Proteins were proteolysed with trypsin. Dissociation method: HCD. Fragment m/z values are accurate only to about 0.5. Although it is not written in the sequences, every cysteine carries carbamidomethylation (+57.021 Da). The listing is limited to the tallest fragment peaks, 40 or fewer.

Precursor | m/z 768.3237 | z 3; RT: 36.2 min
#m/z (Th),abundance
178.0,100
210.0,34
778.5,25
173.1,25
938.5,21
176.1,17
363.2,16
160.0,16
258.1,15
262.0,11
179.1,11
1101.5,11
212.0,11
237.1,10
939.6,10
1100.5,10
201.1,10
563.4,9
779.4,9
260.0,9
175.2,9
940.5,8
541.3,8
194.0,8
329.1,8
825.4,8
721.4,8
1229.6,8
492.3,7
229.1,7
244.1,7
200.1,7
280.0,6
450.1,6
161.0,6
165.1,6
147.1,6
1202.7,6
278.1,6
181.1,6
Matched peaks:
y1 147.1
y3 363.2
y4 492.3
y5 563.4
y7 721.4
y8 778.5
y9 938.5
b2 201.1
b3 258.1
b4 329.1
b4++ 165.1
a2 173.1
y10 or b11 1101.5
y8 isotope 779.4
y9 isotope 939.6
Peptide matches:
#1 SIGASNNPCAETYCGSAAESEK	0.99
Molecular formula: C91H143N27O39S2 | Calculated mass: 2301.9478 Da | Share of listed intensity explained: 36% | Bonds covered: 10 of 21 | Order not shown by the fragments: S1-I2, S5-Y13, S16-A17, S20-E21